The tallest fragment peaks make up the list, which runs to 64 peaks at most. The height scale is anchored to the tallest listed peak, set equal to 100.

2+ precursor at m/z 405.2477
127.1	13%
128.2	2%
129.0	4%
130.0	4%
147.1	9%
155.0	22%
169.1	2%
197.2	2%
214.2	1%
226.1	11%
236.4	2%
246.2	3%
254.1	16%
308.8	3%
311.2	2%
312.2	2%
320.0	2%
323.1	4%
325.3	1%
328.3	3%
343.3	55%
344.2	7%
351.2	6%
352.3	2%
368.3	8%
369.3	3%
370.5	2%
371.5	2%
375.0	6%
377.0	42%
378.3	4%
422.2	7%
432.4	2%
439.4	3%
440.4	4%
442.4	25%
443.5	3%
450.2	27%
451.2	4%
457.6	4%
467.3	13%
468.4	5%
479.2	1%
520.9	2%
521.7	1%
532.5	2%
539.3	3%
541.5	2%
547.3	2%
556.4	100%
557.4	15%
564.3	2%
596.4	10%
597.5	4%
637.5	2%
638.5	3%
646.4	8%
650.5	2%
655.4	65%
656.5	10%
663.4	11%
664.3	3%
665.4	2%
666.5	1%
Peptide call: GPVNVPVK (99%)
Molecular formula: C37H64N10O10; Theoretical neutral mass: 808.4807 Da; Error: +0.2 ppm; Source protein: Acrosomal protein KIAA1210 (KIAA1210, Q9ULL0); Protein positions: 1350-1357; Order not fixed by the main ion series: none
Peak identities: 147.1: y(1) | 246.2: y(2) | 343.3: y(3) | 442.4: y(4) | 556.4: y(5) | 655.4: y(6) | 328.3: y(6)++ | 377.0: y(7)++ | 155.0: b(2) | 254.1: b(3) | 368.3: b(4) | 467.3: b(5) | 663.4: b(7) | 539.3: y(5)-NH3 | 638.5: y(6)-NH3 | 351.2: b(4)-NH3 | 450.2: b(5)-NH3 | 547.3: b(6)-NH3 | 646.4: b(7)-NH3 | 127.1: a(2) | 226.1: a(3) | 352.3: b(4)-NH3 isotope | 443.5: y(4) isotope | 451.2: b(5)-NH3 isotope | 468.4: b(5) isotope | 557.4: y(5) isotope | 656.5: y(6) isotope | 664.3: b(7) isotope

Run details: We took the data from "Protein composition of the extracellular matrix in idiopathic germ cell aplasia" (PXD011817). The sample comes from Homo sapiens. The enzyme used for digestion was trypsin. Instrument = LTQ Orbitrap. MS2 resolution: low (0.5 m/z tolerance).